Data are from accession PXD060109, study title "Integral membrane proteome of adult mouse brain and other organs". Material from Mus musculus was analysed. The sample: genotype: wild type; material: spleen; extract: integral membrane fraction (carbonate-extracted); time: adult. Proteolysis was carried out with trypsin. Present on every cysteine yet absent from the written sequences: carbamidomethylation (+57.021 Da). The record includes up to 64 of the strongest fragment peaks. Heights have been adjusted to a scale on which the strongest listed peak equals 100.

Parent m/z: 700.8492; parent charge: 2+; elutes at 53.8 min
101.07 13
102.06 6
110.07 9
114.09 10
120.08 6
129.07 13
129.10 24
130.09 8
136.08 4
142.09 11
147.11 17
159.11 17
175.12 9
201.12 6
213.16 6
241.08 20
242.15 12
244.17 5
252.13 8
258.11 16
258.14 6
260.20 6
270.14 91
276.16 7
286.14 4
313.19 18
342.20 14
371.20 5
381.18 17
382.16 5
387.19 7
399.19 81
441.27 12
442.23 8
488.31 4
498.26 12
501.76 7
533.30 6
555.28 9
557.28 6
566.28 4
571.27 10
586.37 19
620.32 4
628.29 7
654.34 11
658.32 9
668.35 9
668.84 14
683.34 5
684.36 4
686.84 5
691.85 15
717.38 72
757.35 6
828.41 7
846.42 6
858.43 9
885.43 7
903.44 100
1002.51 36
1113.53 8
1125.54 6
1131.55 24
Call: [Formyl]-IQEVGEPSKEEK
Match confidence: leaning, 80%
Measured neutral mass: 1399.684 Da
Matched peaks:
101.07 → imm. Q
102.06 → imm. E
114.09 → a1
129.10 → y1-H2O
130.09 → y1-NH3
142.09 → b1
147.11 → y1
242.15 → a2
252.13 → b2-H2O
258.11 → internal-QE
258.14 → y2-H2O
270.14 → b2
276.16 → y2
286.14 → internal-EVG
313.19 → internal-PSK
371.20 → a3
381.18 → b3-H2O
382.16 → b3-NH3
387.19 → y3-H2O
399.19 → b3
442.23 → internal-EPSK
498.26 → b4
501.76 → y9²⁺
533.30 → y4
555.28 → b5
557.28 → y10-H2O²⁺
566.28 → y10²⁺
571.27 → internal-PSKEE
620.32 → y5
691.85 → precursor-H2O²⁺
717.38 → y6
828.41 → y7-H2O
846.42 → y7
885.43 → y8-H2O
903.44 → y8
1002.51 → y9
1113.53 → y10-H2O
1125.54 → b10
1131.55 → y10